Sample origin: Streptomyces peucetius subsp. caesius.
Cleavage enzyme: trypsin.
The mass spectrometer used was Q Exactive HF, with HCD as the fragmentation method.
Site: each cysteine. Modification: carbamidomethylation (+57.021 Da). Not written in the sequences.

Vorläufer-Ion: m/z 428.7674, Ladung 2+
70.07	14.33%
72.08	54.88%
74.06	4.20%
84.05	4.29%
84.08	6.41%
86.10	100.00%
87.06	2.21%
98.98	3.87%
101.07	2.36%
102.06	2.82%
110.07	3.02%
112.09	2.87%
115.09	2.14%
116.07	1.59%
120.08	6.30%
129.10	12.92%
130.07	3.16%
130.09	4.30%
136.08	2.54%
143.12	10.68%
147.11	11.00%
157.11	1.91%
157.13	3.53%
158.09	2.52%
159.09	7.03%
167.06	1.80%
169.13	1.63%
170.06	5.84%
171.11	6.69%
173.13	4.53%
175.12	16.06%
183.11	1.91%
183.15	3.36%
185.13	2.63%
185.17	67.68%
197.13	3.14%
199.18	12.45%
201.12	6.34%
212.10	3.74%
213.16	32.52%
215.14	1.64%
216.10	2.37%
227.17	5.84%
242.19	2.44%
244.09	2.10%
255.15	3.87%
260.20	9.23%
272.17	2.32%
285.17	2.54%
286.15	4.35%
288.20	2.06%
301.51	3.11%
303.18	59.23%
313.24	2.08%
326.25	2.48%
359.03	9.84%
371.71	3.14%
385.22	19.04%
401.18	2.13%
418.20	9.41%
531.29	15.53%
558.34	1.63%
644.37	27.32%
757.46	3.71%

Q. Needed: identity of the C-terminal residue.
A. R, that is, arginine.

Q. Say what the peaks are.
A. 175.12 -> y1, 303.18 -> y2, 418.20 -> y3, 531.29 -> y4, 644.37 -> y5, 757.46 -> y6, 213.16 -> b2, 326.25 -> b3, 157.11 -> y1-18, 158.09 -> y1-17, 285.17 -> y2-18, 286.15 -> y2-17, 401.18 -> y3-17, 185.17 -> a2, 199.18 -> int LL-28, 216.10 -> int DQ-28, 227.17 -> int LL, 244.09 -> int DQ, 72.08 -> V immonium, 84.05 -> Q-17 immonium, 86.10 -> L/I immonium, 101.07 -> Q immonium, 112.09 -> R-17 immonium

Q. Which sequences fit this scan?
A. VLLLDQR
Conf.: confident, 99%